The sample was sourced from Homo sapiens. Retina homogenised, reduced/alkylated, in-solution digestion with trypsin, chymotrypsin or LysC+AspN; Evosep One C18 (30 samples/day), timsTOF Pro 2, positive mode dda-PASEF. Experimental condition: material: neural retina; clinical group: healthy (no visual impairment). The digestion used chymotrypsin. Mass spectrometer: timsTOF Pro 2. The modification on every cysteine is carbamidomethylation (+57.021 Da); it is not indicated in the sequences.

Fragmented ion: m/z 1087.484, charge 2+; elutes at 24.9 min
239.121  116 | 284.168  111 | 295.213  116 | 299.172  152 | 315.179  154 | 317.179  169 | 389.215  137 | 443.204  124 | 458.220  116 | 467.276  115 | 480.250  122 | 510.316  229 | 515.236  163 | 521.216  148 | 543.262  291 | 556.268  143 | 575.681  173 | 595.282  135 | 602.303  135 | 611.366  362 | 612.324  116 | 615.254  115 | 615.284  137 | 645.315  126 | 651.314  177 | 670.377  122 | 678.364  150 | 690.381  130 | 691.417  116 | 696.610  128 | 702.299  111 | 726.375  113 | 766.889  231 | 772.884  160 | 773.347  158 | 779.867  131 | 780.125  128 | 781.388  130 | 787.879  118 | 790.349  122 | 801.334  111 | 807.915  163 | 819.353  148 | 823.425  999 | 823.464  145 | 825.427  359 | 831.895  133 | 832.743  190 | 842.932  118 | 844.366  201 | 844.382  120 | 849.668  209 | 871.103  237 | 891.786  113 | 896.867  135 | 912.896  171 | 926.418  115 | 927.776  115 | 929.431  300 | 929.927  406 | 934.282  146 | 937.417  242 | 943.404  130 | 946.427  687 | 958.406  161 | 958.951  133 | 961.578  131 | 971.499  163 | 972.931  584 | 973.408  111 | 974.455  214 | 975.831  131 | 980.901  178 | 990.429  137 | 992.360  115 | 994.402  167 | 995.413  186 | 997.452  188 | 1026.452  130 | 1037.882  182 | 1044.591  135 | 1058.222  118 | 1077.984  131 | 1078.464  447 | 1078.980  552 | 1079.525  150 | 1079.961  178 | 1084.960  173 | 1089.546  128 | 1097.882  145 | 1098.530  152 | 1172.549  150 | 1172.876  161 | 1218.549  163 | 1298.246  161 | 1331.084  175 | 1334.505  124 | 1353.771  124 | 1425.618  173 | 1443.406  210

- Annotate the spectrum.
  726.375 y6, 823.425 y7 +P, 1172.549 y10 +DSF, 929.431 y17^2+, 972.931 y18^2+ +S, 543.262 b5, 773.347 b7 +TE, 844.366 b8 +A, 896.867 b17^2+, 946.427 b18^2+ +V, 1334.505 b13-NH3, 937.417 b18-H2O^2+, 1078.464 precursor-H2O^2+, 1078.980 precursor-NH3^2+, 929.927 y17^2+ 13C

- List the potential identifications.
  1) TQSPETEASADSFPDTKVTY | 0.99